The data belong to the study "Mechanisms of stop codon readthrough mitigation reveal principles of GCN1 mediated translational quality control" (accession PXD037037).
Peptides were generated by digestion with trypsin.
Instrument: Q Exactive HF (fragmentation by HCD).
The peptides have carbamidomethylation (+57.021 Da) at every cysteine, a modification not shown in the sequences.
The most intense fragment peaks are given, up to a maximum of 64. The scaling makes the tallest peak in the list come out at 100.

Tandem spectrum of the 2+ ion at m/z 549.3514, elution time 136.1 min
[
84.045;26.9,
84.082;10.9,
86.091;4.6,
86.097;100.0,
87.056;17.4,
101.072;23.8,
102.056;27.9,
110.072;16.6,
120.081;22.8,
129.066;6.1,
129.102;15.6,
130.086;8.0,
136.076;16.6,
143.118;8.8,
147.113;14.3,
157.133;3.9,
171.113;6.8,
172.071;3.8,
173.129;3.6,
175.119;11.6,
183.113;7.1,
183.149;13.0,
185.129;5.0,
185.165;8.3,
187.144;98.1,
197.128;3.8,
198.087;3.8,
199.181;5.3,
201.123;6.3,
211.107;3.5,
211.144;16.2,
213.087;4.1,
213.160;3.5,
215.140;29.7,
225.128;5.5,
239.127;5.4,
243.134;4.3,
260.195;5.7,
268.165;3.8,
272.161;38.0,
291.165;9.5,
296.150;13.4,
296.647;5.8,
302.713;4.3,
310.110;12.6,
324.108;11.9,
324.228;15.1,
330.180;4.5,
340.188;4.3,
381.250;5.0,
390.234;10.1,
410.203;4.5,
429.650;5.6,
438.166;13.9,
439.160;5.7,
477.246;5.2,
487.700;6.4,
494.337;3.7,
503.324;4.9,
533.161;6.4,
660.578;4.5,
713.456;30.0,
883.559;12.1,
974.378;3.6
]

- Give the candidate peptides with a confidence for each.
  TLGLPLIVSGK - 0.99

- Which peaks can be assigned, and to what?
  84.082 = imm(K-NH3) | 86.097 = imm(L/I) | 129.102 = y1-H2O | 130.086 = y1-NH3 | 143.118 = internal LG-CO | 147.113 = y1 | 171.113 = internal LG | 183.149 = internal LP-CO | 185.165 = internal IV-CO | 187.144 = a2 | 197.128 = b2-H2O | 211.144 = internal LP | 213.160 = internal IV | 215.140 = b2 | 268.165 = internal GLP | 272.161 = b3 | 291.165 = y3 | 324.228 = internal LPL | 381.250 = internal LGLP | 390.234 = y4 | 503.324 = y5 | 713.456 = y7 | 883.559 = y9